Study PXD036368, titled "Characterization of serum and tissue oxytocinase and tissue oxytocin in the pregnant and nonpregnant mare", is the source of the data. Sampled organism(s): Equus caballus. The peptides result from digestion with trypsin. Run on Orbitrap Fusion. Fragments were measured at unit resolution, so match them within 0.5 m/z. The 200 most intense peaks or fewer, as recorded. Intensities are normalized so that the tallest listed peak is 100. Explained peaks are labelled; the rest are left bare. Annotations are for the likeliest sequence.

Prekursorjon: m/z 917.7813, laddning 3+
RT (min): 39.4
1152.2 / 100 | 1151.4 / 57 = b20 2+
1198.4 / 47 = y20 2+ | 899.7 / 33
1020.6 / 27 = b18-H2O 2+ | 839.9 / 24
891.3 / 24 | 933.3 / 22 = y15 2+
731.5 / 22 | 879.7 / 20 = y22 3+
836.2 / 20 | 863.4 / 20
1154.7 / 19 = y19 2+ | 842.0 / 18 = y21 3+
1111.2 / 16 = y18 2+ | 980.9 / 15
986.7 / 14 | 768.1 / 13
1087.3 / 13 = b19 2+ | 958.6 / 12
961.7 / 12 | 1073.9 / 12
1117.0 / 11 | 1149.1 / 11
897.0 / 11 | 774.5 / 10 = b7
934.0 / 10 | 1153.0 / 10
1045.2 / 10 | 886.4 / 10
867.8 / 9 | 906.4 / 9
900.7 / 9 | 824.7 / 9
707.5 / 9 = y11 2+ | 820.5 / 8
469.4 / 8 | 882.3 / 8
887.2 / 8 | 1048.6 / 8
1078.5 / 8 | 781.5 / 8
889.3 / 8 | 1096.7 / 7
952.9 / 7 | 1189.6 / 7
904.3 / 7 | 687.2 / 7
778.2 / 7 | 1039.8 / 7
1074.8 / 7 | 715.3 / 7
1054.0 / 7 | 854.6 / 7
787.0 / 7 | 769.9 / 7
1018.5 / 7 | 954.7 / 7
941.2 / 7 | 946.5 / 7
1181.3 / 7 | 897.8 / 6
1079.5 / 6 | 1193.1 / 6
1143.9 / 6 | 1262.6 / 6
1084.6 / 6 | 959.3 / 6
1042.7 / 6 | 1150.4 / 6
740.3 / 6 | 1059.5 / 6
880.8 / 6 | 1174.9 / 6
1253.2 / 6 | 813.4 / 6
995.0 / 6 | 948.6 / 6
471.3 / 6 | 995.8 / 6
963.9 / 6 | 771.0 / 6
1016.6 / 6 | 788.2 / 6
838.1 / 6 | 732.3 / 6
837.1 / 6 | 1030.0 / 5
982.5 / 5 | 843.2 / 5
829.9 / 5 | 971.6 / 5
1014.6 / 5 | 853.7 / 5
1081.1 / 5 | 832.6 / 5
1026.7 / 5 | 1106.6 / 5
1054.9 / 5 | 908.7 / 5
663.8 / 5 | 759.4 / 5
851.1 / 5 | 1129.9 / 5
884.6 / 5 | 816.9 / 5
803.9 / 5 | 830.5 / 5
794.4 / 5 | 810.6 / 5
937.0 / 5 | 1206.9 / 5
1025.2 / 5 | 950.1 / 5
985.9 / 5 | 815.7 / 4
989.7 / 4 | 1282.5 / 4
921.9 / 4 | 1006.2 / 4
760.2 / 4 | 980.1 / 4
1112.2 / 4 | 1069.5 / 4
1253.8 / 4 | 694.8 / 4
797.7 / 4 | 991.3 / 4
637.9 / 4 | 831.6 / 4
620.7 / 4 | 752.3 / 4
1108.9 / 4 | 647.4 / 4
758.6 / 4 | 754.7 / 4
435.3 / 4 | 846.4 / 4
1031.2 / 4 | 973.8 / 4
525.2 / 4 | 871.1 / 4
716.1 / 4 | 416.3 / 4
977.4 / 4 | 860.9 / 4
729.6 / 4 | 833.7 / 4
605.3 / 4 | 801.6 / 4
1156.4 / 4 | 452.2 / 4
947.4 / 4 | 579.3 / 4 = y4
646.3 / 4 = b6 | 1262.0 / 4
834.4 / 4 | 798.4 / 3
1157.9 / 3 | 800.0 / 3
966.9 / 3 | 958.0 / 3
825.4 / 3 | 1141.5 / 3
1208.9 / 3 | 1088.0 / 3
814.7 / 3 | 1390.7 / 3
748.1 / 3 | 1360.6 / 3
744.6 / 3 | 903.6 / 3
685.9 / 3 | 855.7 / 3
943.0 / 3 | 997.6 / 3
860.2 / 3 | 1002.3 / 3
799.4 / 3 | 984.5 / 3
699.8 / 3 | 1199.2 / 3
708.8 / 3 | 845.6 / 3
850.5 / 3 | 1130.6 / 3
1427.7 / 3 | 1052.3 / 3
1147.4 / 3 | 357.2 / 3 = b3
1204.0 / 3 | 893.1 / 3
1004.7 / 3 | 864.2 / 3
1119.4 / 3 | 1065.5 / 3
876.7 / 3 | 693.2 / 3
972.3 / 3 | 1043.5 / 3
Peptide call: DLQSSDQLSNHISSLFREDQIYR
How sure: confident
PTMs: none
Matched intensity: 18%
Bond coverage: 11 of 22
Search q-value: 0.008
Protein: Glucose-6-phosphate 1-dehydrogenase (G6PD, F7DMG5)
Residues: 216-238
Taxon: Equus caballus
Precursor neutral mass: 2750.322 Da